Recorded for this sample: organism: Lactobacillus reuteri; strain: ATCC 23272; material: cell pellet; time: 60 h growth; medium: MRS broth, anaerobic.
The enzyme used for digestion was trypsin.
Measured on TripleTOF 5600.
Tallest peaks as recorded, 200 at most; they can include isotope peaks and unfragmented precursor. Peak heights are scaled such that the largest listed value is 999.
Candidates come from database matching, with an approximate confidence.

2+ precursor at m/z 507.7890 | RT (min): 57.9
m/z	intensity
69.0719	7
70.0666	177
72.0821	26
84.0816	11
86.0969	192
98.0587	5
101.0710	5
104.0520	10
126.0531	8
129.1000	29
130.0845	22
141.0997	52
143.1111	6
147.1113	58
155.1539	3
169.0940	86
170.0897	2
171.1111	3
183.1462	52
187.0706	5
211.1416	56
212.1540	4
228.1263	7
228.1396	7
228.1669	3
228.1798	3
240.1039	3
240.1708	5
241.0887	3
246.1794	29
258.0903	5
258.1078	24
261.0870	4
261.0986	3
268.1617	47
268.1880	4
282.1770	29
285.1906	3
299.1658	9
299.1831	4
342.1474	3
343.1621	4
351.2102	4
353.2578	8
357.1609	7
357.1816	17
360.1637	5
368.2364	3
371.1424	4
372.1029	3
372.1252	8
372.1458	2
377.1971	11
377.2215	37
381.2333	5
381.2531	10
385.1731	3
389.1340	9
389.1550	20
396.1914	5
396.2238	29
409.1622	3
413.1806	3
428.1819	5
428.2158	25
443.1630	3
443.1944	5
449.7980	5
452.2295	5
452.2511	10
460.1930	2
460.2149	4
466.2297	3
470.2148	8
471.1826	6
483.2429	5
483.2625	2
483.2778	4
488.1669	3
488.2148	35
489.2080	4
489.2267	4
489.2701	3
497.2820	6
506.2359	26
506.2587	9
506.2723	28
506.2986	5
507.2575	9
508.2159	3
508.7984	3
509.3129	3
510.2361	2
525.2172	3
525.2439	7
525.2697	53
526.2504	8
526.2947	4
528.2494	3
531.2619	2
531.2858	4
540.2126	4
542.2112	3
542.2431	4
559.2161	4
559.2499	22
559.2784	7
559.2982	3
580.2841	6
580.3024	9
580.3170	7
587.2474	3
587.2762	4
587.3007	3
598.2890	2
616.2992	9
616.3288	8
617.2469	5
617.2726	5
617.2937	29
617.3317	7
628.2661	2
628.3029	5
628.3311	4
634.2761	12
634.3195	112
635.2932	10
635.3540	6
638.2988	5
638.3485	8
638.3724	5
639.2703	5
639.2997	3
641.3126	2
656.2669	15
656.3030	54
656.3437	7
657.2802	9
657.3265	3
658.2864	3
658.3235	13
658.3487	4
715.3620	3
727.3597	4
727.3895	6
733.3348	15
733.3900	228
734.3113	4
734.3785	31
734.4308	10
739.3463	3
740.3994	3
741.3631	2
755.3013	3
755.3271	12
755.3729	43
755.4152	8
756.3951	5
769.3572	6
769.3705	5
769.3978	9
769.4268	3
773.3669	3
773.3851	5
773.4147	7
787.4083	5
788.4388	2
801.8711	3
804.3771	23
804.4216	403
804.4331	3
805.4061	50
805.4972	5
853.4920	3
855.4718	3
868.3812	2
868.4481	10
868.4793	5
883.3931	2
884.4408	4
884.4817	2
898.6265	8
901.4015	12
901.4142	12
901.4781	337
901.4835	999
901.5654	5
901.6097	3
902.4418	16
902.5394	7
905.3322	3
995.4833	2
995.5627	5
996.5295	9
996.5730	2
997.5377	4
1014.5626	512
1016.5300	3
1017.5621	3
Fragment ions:
147.1113	y1
246.1794	y2
377.2215	y3
634.3195	y5
733.3900	y6
804.4216	y7
901.4835	y8
211.1416	b2
282.1770	b3
381.2531	b4
638.3485	b6
769.3978	b7
868.4481	b8
129.1000	y1-H2O
130.0845	y1-NH3
228.1669	y2-H2O
489.2267	y4-NH3
616.2992	y5-H2O
617.2937	y5-NH3
715.3620	y6-H2O
787.4083	y7-NH3
884.4408	y8-NH3
183.1462	a2
353.2578	a4
1014.5626	parent
141.0997	internal PA-CO
169.0940	internal PA
171.1111	internal AV
258.1078	internal QE
261.0870	internal EM
268.1617	internal PAV
299.1658	internal AVQ
396.2238	internal PAVQ
428.2158	internal AVQE
488.2148	internal VQEM
525.2697	internal PAVQE
656.3030	internal PAVQEM
70.0666	imm(P)
72.0821	imm(V)
84.0816	imm(K-NH3)
86.0969	imm(L/I)
101.0710	imm(Q)
104.0520	imm(M)
Peptide matches: {"IPAVQEMVK": "99%"}
Modified residues: none | Elemental formula: C45H79N11O13S | Mass error: +5.4 ppm | Matched intensity: 72% | Cleavages seen: 7 of 8 | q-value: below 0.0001 | Protein's organism: Limosilactobacillus reuteri | Neutral mass: 1013.563 Da